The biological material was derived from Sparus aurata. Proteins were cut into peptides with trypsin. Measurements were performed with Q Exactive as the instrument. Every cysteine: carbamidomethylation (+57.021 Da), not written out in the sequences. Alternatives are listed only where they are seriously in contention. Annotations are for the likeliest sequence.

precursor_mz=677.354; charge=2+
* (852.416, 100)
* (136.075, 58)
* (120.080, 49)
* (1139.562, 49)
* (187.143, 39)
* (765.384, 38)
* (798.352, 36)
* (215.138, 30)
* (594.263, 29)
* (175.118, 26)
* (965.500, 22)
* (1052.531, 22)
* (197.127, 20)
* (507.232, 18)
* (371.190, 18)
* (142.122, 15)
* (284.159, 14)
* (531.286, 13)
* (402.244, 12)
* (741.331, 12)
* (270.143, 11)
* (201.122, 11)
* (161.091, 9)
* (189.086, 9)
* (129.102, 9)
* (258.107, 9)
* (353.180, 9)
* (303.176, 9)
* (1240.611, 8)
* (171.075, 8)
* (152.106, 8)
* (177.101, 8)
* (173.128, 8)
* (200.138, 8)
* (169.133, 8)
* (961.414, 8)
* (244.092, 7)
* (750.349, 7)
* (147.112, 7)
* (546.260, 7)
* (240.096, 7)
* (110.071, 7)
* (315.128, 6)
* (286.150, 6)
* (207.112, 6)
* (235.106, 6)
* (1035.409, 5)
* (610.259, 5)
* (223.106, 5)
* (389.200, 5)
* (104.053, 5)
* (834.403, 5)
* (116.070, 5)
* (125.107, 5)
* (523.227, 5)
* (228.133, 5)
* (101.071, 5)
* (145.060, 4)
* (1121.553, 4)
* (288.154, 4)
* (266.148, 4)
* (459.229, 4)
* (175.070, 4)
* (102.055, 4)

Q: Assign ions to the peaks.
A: 175.118 [y1 +R] | 303.176 [y2 +Q] | 402.244 [y3 +V] | 531.286 [y4 +E] | 765.384 [y6 +SF] | 852.416 [y7 +S] | 965.500 [y8 +L] | 1052.531 [y9 +S] | 1139.562 [y10 +S] | 1240.611 [y11 +T] | 215.138 [b2 +LT] | 389.200 [b4 +SS] | 286.150 [y2-NH3] | 834.403 [y7-H2O] | 1121.553 [y10-H2O] | 197.127 [b2-H2O] | 284.159 [b3-H2O] | 371.190 [b4-H2O] | 187.143 [a2] | 161.091 [int(TS-CO)] | 171.075 [int(TS-H2O)] | 173.128 [int(SL-CO)] | 175.070 [int(SS)] | 189.086 [int(TS)] | 200.138 [int(VQ-CO)] | 201.122 [int(SL)] | 207.112 [int(SF-CO)] | 228.133 [int(VQ)] | 235.106 [int(SF)] | 270.143 [int(SSL-H2O)] | 288.154 [int(SSL)] | 101.071 [imm. Q] | 102.055 [imm. E] | 120.080 [imm. F]

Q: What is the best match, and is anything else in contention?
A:
1. LTSSLSSFEVQR 99%

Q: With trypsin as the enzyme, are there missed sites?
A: It has none.

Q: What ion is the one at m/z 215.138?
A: The identity of the m/z 215.138 peak is b2: the first 2 residues (LT), charge 1+.